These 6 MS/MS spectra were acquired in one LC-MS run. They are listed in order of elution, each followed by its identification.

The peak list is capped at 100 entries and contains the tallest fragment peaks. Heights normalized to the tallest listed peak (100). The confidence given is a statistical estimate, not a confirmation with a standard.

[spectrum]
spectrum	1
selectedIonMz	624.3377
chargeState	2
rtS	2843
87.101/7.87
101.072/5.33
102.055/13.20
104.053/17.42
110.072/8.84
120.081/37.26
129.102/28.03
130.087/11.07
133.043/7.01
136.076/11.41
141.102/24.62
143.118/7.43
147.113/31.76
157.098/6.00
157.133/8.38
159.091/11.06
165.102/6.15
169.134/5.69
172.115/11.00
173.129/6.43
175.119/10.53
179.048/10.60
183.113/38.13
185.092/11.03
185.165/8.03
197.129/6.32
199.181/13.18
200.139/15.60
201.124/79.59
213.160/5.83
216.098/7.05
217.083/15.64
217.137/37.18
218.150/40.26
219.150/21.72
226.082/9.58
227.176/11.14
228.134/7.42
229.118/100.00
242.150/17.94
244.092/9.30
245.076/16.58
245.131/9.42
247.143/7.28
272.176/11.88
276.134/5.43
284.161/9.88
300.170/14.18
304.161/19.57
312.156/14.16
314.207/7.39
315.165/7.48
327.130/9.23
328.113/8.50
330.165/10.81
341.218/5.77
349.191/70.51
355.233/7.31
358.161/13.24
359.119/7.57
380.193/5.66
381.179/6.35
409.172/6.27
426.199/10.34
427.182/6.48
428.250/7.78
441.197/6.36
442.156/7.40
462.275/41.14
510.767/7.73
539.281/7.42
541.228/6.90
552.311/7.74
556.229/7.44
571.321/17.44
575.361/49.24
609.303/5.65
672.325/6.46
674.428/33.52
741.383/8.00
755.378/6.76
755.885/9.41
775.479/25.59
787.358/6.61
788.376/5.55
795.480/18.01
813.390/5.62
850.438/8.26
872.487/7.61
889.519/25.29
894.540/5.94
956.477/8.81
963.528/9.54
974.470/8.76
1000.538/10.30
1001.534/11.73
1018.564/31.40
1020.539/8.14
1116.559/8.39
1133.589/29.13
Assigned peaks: y1 (147.11) | y2 (218.15) | y3 (349.19) | y4 (462.28) | y5 (575.36) | y6 (674.43) | y7 (775.48) | y8 (889.52) | y9 (1018.56) | y10 (1133.59) | b2 (229.12) | b3 (358.16) | b6 (672.33) | y1-18 (129.10) | y1-17 (130.09) | y2-18 (200.14) | y8-17 (872.49) | y9-17 (1001.53) | y10-17 (1116.56) | b5-17 (556.23) | a2 (201.12) | a3 (330.17) | internal VL-28 (185.17) | internal LI-28 (199.18) | internal VL (213.16) | internal NT (216.10) | internal DE-28 (217.08) | internal IM-28 (217.14) | internal EN-18 (226.08) | internal LI (227.18) | internal EN (244.09) | internal DE (245.08) | internal IM (245.13) | internal TVL (314.21) | internal NTV (315.17) | internal DEN (359.12) | internal NTVL (428.25) | immonium E (102.06) | immonium M (104.05)
Match: LDENTVLIMAK selected as M+1 99%
Modifications: none; Formula: C54H95N13O18S; Calculated monoisotopic mass: 1245.6639 Da; Organism: Psylliodes chrysocephalus; Residues the ladder does not order: none

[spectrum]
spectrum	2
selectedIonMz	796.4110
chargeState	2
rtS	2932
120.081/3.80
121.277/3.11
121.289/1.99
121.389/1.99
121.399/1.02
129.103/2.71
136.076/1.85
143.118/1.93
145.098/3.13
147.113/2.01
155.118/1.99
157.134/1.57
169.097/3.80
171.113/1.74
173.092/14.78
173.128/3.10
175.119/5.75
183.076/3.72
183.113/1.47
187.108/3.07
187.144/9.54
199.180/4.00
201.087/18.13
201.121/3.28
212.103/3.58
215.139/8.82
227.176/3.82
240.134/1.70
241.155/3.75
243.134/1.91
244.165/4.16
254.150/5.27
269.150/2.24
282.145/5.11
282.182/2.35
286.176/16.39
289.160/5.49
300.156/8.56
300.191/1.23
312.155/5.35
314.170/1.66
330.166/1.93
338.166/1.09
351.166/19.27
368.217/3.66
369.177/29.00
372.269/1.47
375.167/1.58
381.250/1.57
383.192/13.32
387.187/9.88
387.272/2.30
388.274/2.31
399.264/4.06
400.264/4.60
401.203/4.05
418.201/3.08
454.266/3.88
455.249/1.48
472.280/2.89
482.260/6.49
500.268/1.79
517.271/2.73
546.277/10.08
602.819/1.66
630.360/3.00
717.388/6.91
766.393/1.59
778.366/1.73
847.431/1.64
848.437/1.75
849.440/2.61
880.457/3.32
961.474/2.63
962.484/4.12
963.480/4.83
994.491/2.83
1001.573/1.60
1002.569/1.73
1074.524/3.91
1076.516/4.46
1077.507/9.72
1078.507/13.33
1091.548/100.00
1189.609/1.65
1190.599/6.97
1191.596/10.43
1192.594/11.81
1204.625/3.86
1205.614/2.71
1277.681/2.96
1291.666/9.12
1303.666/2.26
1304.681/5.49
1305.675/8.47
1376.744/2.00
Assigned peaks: y1 (175.12) | y2 (289.16) | y3 (418.20) | y4 (517.27) | y5 (630.36) | y6 (717.39) | y7 (880.46) | y8 (994.49) | y9 (1091.55) | y9^2 (546.28) | y10 (1204.63) | y10^2 (602.82) | y11 (1291.67) | b2 (201.09) | b3 (300.16) | b4 (387.19) | b5 (500.27) | b9 (961.47) | y9-17 (1074.52) | b2-18 (183.08) | b3-18 (282.15) | b4-18 (369.18) | b5-18 (482.26) | a2 (173.09) | internal AV-28 (143.12) | internal VS-18 (169.10) | internal AV (171.11) | internal VS (187.11) | internal PN (212.10) | internal VSI-18 (282.18) | internal VSI (300.19) | internal PNY (375.17) | immonium Y (136.08) | b9 iso1 (962.48) | b9 iso2 (963.48)
Match: EAVSIPNYSLVENR selected as M+1 99%
Modifications: none; Formula: C69H111N19O24; Calculated monoisotopic mass: 1589.8049 Da; Organism: Psylliodes chrysocephalus; Residues the ladder does not order: E1-A2

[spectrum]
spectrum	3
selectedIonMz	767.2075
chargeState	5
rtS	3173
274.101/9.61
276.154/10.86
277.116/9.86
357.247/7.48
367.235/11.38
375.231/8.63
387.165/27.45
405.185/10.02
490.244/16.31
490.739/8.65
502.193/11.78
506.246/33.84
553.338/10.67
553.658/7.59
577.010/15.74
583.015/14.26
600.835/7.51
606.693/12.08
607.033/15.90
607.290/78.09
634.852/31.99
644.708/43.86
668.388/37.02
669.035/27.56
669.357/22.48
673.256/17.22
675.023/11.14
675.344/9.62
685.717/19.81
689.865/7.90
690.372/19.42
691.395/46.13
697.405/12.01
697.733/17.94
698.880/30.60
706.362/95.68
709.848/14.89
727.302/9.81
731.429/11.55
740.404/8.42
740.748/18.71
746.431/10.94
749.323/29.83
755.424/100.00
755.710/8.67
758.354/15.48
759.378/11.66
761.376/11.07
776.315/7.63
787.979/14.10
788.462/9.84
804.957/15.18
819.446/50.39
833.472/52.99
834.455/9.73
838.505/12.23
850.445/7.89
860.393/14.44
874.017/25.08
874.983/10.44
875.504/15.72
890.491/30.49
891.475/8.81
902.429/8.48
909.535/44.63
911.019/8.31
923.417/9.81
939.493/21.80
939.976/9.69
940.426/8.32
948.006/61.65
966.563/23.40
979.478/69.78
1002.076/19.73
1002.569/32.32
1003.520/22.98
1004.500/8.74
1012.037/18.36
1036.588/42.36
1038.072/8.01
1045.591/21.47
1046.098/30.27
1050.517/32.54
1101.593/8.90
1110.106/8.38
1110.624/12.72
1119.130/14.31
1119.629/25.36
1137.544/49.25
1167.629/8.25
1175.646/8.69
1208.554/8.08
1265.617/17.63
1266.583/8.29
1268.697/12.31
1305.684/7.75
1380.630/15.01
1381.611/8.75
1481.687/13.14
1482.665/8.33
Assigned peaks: y2 (276.15) | y4 (506.25) | y5 (607.29) | y6 (706.36) | y7 (819.45) | y8 (979.48) | y8^2 (490.24) | y9 (1050.52) | y10 (1137.54) | y12 (1265.62) | y13 (1380.63) | y14 (1481.69) | b14^2 (731.43) | b15^2 (787.98) | b16^2 (838.51) | b17^2 (874.02) | b17^3 (583.02) | b18^2 (909.54) | b18^3 (606.69) | b19^2 (966.56) | b19^3 (644.71) | b20^2 (1002.08) | b20^3 (668.39) | b21^2 (1045.59) | b21^3 (697.41) | b22^2 (1119.13) | b22^3 (746.43) | b4-18 (367.24) | b21-18^2 (1036.59) | b22-18^2 (1110.11) | b22-17^2 (1110.62) | internal TDG (274.10) | b21^3 iso1 (697.73) | b20^2 iso1 (1002.57) | b21^2 iso1 (1046.10) | b22^2 iso1 (1119.63)
Match: LASLKPAFIKPHGTITAANASFLTDGASAC[+57.0215]IVTTEEK selected as M+1 99%
Modifications: carbamidomethylation on C30; Formula: C170H276N44O54S; Calculated monoisotopic mass: 3829.9924 Da; Organism: Psylliodes chrysocephalus; Residues the ladder does not order: L1-T14, G26-A27, T34-E35, E36-K37

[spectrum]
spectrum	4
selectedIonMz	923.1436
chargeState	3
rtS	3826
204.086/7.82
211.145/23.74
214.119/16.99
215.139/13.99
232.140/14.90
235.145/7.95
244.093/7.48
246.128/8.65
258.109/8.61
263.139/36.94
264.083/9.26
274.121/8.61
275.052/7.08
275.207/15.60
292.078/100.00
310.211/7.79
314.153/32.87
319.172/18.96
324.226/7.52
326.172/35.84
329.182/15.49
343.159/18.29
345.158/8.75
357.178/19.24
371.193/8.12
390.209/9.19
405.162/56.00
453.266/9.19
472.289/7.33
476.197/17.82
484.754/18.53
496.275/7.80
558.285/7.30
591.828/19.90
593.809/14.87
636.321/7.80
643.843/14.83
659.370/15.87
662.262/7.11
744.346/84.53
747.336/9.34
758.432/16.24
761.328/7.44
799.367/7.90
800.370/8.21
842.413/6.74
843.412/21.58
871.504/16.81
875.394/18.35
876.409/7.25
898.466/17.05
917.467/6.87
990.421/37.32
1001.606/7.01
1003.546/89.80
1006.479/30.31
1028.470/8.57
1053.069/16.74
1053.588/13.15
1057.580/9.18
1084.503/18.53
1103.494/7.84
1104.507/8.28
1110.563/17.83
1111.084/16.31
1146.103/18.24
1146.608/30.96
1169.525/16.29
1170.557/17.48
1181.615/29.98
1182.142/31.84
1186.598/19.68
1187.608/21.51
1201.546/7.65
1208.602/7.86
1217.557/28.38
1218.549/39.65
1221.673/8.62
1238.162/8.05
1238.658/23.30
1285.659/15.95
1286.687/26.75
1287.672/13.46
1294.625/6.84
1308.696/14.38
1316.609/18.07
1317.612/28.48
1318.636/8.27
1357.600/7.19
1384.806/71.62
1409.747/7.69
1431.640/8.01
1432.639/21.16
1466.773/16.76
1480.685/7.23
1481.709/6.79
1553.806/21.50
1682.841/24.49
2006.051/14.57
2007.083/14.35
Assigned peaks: y2 (275.21) | y9 (1001.61) | y11 (1221.67) | y12 (1308.70) | y13 (1409.75) | y14 (1466.77) | y15 (1553.81) | y16 (1682.84) | y17^2 (898.47) | y19 (2006.05) | y19^2 (1003.55) | y20^2 (1053.07) | y21^2 (1110.56) | y22^2 (1146.10) | y23^2 (1181.62) | y24^2 (1238.16) | b2 (292.08) | b3 (405.16) | b4 (476.20) | b6 (662.26) | b7 (761.33) | a2 (264.08) | internal AAD (258.11) | internal VPL (310.21) | internal PLI (324.23) | internal C[+57.0215]LA (345.16) | internal LAAD (371.19) | internal PLIE (453.27) | y22^2 iso1 (1146.61) | y24^2 iso1 (1238.66)
Match: MC[+57.0215]LAADVPLIESGTSGYSGQVELIKK selected as M+1 99%
Modifications: carbamidomethylation on C2; Formula: C120H200N30O40S2; Calculated monoisotopic mass: 2765.3980 Da; Organism: Psylliodes chrysocephalus; Residues the ladder does not order: M1-C2, P8-L9, G16-Y17, S18-I24

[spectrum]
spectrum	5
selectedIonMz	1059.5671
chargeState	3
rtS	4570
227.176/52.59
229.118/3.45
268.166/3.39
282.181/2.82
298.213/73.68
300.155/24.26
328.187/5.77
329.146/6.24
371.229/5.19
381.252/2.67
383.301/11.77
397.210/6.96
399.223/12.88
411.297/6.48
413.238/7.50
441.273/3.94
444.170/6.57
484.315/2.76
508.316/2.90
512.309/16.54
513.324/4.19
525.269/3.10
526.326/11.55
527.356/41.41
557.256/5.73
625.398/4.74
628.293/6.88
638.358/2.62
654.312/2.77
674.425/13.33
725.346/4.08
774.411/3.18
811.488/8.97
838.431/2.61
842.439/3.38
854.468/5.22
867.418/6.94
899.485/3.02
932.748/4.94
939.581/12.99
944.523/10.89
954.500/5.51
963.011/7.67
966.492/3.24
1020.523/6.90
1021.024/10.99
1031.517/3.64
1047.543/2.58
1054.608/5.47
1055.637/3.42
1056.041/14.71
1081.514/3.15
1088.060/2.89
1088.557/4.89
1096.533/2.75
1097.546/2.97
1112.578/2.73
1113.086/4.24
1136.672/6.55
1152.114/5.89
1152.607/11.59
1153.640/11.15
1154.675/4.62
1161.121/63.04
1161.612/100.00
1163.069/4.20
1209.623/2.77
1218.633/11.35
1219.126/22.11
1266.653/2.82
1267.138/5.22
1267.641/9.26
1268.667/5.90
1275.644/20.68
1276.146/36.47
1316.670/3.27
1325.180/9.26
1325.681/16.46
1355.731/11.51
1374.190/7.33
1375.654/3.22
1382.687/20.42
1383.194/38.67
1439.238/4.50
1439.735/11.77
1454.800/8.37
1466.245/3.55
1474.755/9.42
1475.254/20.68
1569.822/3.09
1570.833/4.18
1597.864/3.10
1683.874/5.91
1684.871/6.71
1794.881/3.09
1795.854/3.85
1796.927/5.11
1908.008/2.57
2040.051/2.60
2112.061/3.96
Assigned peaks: y5 (527.36) | y6 (674.43) | y7 (811.49) | y8 (939.58) | y9 (1054.61) | y12 (1355.73) | y13 (1454.80) | y14 (1569.82) | y15 (1683.87) | y15^2 (842.44) | y17^2 (963.01) | y18 (2040.05) | y18^2 (1020.52) | y19^2 (1056.04) | y20^2 (1112.58) | y21^2 (1161.12) | y22^2 (1218.63) | y23^2 (1275.64) | y24^2 (1325.18) | y25^2 (1382.69) | y26^2 (1439.24) | y27^2 (1474.76) | b2 (227.18) | b3 (298.21) | b4 (411.30) | b5 (526.33) | b6 (625.40) | b8 (854.47) | y17-17 (1908.01) | y17-17^2 (954.50) | y19-17^2 (1047.54) | y21-18^2 (1152.11) | y21-17^2 (1152.61) | y22-18^2 (1209.62) | y23-18^2 (1266.65) | y23-17^2 (1267.14) | y24-17^2 (1316.67) | y25-17^2 (1374.19) | y27-17^2 (1466.25) | b5-18 (508.32) | a4 (383.30) | internal ID (229.12) | internal PGL (268.17) | internal PIA (282.18) | internal AID (300.16) | internal IDV (328.19) | internal DVN (329.15) | internal PGLL (381.25) | internal DPIA (397.21) | internal AIDV (399.22) | internal IAID (413.24) | internal DVND (444.17) | internal PIADQ (525.27) | y18^2 iso1 (1021.02) | y20^2 iso1 (1113.09) | y22^2 iso1 (1219.13) | y23-17^2 iso1 (1267.64) | y23^2 iso1 (1276.15) | y24^2 iso1 (1325.68) | y25^2 iso1 (1383.19) | y26^2 iso1 (1439.74) | y27^2 iso1 (1475.25) | y14 iso1 (1570.83) | y15 iso1 (1684.87)
Match: LIAIDVNDPIADQLNDVSDVDKHFPGLLK selected as M+2 99%
Modifications: none; Formula: C142H228N36O46; Calculated monoisotopic mass: 3173.6608 Da; Organism: Psylliodes chrysocephalus; Residues the ladder does not order: Q13-L14, S18-V20, P25-K29

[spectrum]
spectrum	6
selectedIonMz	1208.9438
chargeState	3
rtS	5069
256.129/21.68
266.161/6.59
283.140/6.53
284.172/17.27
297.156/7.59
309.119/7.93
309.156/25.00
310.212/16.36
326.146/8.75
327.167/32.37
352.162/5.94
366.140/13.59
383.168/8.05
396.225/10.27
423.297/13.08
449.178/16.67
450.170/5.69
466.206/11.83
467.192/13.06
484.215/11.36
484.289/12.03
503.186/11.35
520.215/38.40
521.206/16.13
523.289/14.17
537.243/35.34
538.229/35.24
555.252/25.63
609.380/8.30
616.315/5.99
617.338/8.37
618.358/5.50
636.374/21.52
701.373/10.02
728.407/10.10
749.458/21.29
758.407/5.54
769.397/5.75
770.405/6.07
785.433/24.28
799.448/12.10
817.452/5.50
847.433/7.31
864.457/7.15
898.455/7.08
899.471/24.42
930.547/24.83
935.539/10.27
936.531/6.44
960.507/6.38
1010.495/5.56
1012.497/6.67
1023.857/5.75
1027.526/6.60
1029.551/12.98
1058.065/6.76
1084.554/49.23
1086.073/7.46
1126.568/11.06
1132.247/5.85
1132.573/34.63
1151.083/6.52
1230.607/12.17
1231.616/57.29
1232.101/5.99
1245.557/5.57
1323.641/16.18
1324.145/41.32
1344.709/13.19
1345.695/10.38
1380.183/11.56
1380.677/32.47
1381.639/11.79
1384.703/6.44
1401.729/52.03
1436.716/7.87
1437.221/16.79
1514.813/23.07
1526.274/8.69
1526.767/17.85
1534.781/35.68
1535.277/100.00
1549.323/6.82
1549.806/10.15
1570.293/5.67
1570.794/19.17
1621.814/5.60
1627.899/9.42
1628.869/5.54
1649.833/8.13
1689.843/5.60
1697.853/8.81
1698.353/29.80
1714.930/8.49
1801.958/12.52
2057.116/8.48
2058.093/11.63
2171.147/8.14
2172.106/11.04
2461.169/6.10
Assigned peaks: y2 (284.17) | y4 (484.29) | y6 (728.41) | y7 (785.43) | y8 (899.47) | y9 (1027.53) | y10 (1084.55) | y11 (1231.62) | y11^2 (616.32) | y12 (1344.71) | y13 (1401.73) | y13^2 (701.37) | y14 (1514.81) | y15 (1627.90) | y16 (1714.93) | y17 (1801.96) | y22 (2171.15) | y22^2 (1086.07) | y24^2 (1230.61) | y26^2 (1380.18) | y27^2 (1436.72) | y29^2 (1534.78) | y30^2 (1570.29) | y33^2 (1697.85) | y33^3 (1132.25) | b3 (326.15) | b4 (383.17) | b5 (484.22) | b6 (555.25) | b9 (864.46) | b12 (1323.64) | y2-18 (266.16) | y9-17 (1010.50) | y13-17 (1384.70) | y29-17^2 (1526.27) | b3-17 (309.12) | b4-17 (366.14) | b5-18 (466.21) | b5-17 (467.19) | b6-18 (537.24) | b6-17 (538.23) | b9-17 (847.43) | b10-17 (960.51) | internal PGT (256.13) | internal PVI (310.21) | internal PGTA (327.17) | internal PVIL (423.30) | internal PGTAPV (523.29) | internal PVILW (609.38) | y33^3 iso1 (1132.57) | y26^2 iso1 (1380.68) | y27^2 iso1 (1437.22) | y29-17^2 iso1 (1526.77) | y29^2 iso1 (1535.28) | y30^2 iso1 (1570.79) | y33^2 iso1 (1698.35)
Match: NNPGTAPVILWC[+57.0215]EGGPSASSLLGLFGQNGPFSLHK selected as M+2 99%
Modifications: carbamidomethylation on C12; Formula: C163H248N44O48S; Calculated monoisotopic mass: 3621.8038 Da; Organism: Psylliodes chrysocephalus; Residues the ladder does not order: P7-V8, L10-W11, G14-A18, P30-F31, S32-L33, H34-K35

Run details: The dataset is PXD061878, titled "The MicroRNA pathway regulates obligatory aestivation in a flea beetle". This one is from Psylliodes chrysocephalus. Sample details: material: whole body, adult females (pool of 4). Protease used: trypsin. Fragmentation: HCD; instrument: Q Exactive.